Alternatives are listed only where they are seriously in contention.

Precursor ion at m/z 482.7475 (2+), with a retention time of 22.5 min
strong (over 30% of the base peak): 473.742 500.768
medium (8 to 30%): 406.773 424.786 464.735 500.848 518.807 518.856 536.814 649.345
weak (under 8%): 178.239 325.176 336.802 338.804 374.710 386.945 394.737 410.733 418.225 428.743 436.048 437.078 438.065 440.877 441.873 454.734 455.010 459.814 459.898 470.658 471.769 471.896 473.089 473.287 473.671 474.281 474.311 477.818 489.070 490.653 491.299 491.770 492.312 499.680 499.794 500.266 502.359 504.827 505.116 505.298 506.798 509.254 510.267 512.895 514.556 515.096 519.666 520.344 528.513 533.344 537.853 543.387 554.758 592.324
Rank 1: ESVGSMAKR (firm)
Mods: none
Calculated mass: 963.4808 Da
Explained intensity: 28%
Bond coverage: 4 of 8
From protein: Fructose-bisphosphate aldolase C (ALDOC, P09972)
Species: Homo sapiens
Stretches of unproven order: S5-R9
Annotation:
325.176 → y6^2
374.710 → y7^2
418.225 → y8^2
473.742 → prec-H2O^2
592.324 → y5
649.345 → y6

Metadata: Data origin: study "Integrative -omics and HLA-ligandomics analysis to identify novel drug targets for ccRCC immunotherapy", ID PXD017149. Origin (species): Homo sapiens. Experimental condition: material: kidney tumor tissue; clinical group: clear cell renal cell carcinoma. Undigested sample; no protease applied. Fragmentation by CID; spectra measured on LTQ Orbitrap.